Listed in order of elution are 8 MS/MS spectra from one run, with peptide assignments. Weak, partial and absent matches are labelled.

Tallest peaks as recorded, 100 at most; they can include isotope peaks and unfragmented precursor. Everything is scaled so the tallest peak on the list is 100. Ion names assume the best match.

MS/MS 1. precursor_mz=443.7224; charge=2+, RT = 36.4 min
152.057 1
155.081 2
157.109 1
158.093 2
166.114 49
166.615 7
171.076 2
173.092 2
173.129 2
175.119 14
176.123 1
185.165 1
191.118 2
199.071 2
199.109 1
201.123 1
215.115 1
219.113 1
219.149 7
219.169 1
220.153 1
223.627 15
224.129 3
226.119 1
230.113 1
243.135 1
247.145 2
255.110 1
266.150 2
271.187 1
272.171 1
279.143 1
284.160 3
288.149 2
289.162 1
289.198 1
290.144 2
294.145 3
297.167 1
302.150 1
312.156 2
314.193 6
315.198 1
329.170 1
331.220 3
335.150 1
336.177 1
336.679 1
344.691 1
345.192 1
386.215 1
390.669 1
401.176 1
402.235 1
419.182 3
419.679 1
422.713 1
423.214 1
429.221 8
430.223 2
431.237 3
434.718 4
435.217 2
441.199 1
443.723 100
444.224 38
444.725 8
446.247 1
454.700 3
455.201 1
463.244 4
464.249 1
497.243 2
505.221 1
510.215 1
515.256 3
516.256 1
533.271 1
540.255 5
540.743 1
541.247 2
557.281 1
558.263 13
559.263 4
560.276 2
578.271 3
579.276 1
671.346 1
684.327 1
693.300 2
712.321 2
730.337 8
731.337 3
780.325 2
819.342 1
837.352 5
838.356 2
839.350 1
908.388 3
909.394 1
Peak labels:
- 175.119: y_1 +R
- 331.220: y_2 +R
- 446.247: y_3 +D
- 288.149: y_4^2 +E
- 344.691: y_5^2 +I
- 199.071: b_2 +[-17.0265]-QS
- 312.156: b_3 +I
- 441.199: b_4 +E
- 712.321: b_6 +DR
- 157.109: y_1-18
- 158.093: y_1-17
- 314.193: y_2-17
- 429.221: y_3-17
- 557.281: y_4-18
- 558.263: y_4-17
- 279.143: y_4-18^2
- 671.346: y_5-17
- 336.177: y_5-17^2
- 294.145: b_3-18
- 171.076: a_2
- 284.160: a_3
- 684.327: a_6
- 434.718: prec-18^2
- 443.723: prec^2
- 401.176: internal EDR
- 176.123: y_1+i
- 315.198: y_2-17+i
- 336.679: y_5-17^2+i
- 345.192: y_5^2+i
- 430.223: y_3-17+i
- 435.217: prec-18^2+i
- 444.224: prec^2+i
- 444.725: prec^2+2i
- 559.263: y_4-17+i
Likeliest peptide: [-17.0265]-QSIEDRR
Conf.: fairly confident, 90%
Observed mass: 885.430 Da
Probably co-isolated: VFATAGSDDKC[+57.0215]R/3 at m/z 442.87, with b_2 247.145, y_2 335.150, y_3 463.244, y_4 578.271, y_5 693.300, y_6 780.325, y_7 837.352, y_8 908.388

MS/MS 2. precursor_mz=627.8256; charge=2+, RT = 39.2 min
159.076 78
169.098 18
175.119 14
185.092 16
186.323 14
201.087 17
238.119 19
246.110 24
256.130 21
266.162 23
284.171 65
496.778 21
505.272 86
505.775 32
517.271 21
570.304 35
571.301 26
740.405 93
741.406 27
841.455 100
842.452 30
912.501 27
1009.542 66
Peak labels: nothing assigned
Likeliest peptide: no reliable match
Observed mass: 1253.637 Da

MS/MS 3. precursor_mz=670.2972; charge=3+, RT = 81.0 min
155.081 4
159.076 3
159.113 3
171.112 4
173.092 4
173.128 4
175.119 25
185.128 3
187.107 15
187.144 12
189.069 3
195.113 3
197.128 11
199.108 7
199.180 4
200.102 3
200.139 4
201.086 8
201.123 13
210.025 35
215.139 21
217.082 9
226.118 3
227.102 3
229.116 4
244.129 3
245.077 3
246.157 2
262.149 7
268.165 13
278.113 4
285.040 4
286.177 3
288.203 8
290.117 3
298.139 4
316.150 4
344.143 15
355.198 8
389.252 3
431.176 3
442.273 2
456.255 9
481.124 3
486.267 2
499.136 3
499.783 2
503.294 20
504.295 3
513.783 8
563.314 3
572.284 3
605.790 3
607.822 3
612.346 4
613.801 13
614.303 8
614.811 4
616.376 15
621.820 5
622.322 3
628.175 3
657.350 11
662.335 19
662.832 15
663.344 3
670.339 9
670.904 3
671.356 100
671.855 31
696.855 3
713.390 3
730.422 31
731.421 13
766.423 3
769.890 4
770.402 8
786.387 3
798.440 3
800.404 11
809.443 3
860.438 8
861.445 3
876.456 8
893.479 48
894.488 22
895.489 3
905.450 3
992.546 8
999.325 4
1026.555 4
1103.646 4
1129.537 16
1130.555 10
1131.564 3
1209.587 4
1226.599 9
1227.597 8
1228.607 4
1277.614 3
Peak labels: nothing assigned
Likeliest peptide: no peptide assigned
Observed mass: 2007.870 Da

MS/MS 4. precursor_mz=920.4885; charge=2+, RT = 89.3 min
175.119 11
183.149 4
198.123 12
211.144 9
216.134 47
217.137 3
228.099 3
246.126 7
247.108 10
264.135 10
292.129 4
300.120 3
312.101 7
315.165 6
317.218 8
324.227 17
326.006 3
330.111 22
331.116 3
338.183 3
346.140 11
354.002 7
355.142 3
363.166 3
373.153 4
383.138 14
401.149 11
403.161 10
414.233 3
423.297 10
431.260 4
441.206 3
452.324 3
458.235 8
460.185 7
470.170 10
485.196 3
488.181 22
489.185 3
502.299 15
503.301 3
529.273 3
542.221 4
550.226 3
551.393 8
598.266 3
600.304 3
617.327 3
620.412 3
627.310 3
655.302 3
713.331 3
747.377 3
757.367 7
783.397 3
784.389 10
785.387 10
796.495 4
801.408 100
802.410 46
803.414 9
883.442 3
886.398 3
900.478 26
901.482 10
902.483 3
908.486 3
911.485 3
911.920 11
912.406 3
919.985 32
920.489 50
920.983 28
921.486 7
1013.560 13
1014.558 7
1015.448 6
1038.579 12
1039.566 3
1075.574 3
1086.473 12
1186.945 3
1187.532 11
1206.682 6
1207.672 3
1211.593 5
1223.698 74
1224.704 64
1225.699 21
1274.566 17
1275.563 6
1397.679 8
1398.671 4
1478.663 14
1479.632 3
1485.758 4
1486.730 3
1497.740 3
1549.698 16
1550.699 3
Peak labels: nothing assigned
Likeliest peptide: no reliable match
Observed mass: 1838.962 Da
A peptide near this m/z would explain some peaks: QYAGFSTAEESNAFYR/2 at m/z 920.91, with y_1 175.119, b_2 292.129, y_2 338.183, b_3 363.166, y_6 757.367, y_8 1015.448, y_10 1187.532, y_11 1274.566, y_13 1478.663, y_14 1549.698

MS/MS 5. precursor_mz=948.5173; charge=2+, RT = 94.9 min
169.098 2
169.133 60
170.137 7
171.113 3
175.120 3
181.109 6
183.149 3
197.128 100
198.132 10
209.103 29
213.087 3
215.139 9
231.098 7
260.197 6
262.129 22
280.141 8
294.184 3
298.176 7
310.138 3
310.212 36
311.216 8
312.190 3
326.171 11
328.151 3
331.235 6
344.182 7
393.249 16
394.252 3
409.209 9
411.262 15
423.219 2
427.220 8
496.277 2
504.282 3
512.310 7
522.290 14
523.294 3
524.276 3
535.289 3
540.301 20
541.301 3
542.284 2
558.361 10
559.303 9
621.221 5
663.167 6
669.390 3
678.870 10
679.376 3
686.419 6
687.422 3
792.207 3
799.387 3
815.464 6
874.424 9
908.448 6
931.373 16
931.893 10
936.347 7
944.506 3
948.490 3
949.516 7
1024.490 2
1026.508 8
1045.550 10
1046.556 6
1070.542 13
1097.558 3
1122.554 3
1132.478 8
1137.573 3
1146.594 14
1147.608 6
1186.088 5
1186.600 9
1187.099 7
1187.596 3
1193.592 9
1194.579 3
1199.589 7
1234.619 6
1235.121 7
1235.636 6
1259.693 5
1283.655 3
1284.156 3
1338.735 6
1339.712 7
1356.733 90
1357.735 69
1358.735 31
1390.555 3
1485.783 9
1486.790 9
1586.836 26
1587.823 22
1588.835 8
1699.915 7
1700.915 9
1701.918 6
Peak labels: nothing assigned
Likeliest peptide: none found
Observed mass: 1895.020 Da

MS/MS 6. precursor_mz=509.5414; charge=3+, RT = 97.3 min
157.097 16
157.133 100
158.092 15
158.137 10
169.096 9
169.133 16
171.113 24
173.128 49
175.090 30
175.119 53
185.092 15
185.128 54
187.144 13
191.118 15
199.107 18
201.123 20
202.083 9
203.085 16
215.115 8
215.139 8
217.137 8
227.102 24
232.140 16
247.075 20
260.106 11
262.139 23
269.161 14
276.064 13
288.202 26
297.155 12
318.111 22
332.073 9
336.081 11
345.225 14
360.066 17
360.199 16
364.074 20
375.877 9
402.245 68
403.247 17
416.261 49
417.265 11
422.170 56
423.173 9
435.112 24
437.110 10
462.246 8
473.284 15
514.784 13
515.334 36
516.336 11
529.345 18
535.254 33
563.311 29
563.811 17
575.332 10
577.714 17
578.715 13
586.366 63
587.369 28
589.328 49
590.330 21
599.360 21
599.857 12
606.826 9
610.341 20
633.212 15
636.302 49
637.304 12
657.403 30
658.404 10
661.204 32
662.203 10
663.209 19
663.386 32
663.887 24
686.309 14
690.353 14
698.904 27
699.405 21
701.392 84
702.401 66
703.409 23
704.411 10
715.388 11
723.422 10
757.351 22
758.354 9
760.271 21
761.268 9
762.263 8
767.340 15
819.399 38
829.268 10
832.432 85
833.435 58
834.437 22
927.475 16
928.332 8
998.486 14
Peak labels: nothing assigned
Likeliest peptide: none found
Observed mass: 1525.602 Da

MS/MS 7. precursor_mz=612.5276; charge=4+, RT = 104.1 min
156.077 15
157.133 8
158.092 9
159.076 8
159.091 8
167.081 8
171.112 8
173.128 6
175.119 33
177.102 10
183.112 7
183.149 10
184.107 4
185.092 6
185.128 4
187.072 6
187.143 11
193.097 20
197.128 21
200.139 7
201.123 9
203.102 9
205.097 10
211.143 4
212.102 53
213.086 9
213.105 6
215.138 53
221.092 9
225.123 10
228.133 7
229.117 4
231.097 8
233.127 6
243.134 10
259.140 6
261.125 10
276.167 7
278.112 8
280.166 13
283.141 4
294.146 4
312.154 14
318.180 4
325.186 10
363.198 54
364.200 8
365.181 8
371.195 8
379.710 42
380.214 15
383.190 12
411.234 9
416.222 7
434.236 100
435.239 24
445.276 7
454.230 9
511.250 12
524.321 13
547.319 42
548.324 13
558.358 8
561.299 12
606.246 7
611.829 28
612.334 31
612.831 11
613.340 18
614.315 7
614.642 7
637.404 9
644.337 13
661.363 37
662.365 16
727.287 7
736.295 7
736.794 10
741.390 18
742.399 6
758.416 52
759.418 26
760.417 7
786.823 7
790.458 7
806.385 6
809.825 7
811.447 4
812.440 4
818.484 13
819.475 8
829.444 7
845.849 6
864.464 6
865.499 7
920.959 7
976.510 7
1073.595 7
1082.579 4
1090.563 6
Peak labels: nothing assigned
Likeliest peptide: unassigned
Observed mass: 2446.081 Da

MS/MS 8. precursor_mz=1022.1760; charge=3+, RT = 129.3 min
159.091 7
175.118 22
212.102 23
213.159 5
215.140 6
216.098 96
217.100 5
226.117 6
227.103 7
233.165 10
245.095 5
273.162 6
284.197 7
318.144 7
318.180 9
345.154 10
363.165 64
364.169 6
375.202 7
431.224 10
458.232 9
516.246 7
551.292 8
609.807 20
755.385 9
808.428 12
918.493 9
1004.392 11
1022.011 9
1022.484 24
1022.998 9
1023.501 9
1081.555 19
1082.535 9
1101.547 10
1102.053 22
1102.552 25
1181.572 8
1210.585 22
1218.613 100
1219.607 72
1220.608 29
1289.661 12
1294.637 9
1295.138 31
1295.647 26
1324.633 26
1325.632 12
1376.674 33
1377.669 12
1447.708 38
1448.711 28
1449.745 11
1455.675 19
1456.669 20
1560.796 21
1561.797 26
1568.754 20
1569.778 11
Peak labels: nothing assigned
Likeliest peptide: unassigned
Observed mass: 3063.506 Da
A peptide near this m/z would explain some peaks: TNFLGIESPNPFWLASAPPTDKEYNVR/3 at m/z 1021.85, with y_1 175.118, b_2 216.098, b_3 363.165, y_4 551.292, y_6 808.428, y_10 1218.613, y_12 1376.674, y_14 1560.796

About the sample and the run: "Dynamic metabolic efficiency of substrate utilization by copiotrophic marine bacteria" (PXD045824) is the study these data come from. Species listed for the study: Alteromonas macleodii and Ruegeria pomeroyi DSS-3. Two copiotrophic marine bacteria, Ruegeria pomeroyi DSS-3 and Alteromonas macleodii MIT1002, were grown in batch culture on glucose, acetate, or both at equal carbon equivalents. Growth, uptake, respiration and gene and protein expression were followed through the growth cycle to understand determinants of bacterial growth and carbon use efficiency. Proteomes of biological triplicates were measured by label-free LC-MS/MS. The sample was digested using trypsin. Acquired on Orbitrap Fusion.